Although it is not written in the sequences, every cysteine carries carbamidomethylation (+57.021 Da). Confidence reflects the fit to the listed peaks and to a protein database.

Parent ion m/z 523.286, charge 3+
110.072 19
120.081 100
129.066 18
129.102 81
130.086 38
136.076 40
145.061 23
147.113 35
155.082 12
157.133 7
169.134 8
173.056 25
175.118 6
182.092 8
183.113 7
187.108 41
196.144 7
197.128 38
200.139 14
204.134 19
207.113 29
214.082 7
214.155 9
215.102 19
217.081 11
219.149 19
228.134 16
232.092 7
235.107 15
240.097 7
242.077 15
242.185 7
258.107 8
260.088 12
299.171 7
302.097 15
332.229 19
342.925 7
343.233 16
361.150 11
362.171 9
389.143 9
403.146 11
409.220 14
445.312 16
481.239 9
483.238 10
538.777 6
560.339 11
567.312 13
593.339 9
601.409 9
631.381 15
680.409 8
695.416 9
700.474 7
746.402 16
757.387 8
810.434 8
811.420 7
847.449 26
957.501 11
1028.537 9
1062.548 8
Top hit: QAINLAFDKGSYLK
Est. probability: 90%
Lower-ranked matches: n/a
Mods: none | Formula: C72H114N18O21 | Bonds covered: 6 of 13 | Order not fixed by the main ion series: Q1-L5, G10-L13
Fragment ions: 147.113 y1+, 567.312 y5+, 695.416 y6+, 810.434 y7+, 957.501 y8+, 1028.537 y9+, 129.102 y1-H2O+, 130.086 y1-NH3+, 242.185 y2-H2O+, 182.092 b2-H2O+, 409.220 b4-H2O+, 593.339 b6-H2O+, 299.171 int. AIN, 120.081 immonium F, 136.076 immonium Y

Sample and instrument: The proteins were cleaved with trypsin. Instrument: Q Exactive (fragmentation by HCD).